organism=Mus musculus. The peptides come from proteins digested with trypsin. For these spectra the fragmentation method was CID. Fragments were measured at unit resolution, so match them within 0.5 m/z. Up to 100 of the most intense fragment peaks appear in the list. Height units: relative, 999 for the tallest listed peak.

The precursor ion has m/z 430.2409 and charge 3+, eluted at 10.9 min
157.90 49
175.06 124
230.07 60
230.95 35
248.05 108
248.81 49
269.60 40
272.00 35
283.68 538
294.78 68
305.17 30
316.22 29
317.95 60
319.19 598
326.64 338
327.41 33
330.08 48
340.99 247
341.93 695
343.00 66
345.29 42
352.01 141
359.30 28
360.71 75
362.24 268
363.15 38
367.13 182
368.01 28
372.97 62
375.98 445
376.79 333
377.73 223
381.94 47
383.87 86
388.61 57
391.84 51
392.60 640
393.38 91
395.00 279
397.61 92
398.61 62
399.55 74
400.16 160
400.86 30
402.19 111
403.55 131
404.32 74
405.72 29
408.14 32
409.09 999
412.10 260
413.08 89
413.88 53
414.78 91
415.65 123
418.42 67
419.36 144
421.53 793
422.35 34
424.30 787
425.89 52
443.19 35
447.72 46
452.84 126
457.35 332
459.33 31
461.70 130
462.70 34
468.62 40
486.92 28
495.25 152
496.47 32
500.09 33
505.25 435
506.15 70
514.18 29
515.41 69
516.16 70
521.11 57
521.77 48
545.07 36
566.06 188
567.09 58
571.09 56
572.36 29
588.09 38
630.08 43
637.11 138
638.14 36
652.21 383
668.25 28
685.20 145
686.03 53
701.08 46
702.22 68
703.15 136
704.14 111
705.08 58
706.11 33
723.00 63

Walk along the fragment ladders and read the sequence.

Since the precursor at m/z 430.2409 has charge 3+, its neutral mass is 1287.701 Da.

The y series is read from the C-terminus and starts from water plus a proton (19.018):
y1 375.98: +356.96 = K(+229.16)
y2 505.25: +129.27 = E
y3 652.21: +146.96 = a mass that would fit F, or M(+15.99)
Final y -> MH+: 636.50 = a gap, left open

The b-ion series, read from the N-terminus, with a start of 1.007 (one proton):
b1 367.13: +366.12 = H with the terminal +229.16
b2 495.25: +128.12 = Q
b4 637.11: +141.86 = a mass that would fit A + A
Between the last b ion and the whole peptide (MH+ - H2O): 633.59 = a gap, left open

From these steps alone: (tmt)-HQ[141.86][146.96]EK(tmt).

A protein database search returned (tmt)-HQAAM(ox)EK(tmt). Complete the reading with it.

AA accounts for the 141.86 gap (calc. 142.074).
M(ox) accounts for the 146.96 gap (calc. 147.035).
Whole peptide: calculated 1287.701 Da, measured 1287.701.

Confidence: secure, 99%
Matched peaks:
- b_2++, 248.05
- b_3++, 283.68
- b_4++, 319.19
- y_3++, 326.64
- y_4++, 362.24
- b_1, 367.13
- b_1 13C, 368.01
- y_1, 375.98
- b_5++, 392.60
- y_5++, 397.61
- p-H2O+++, 424.30
- y_6-H2O++, 452.84
- b_6++, 457.35
- y_6++, 461.70
- b_2, 495.25
- y_2, 505.25
- y_2 13C, 506.15
- b_4, 637.11
- b_4 13C, 638.14
- y_3, 652.21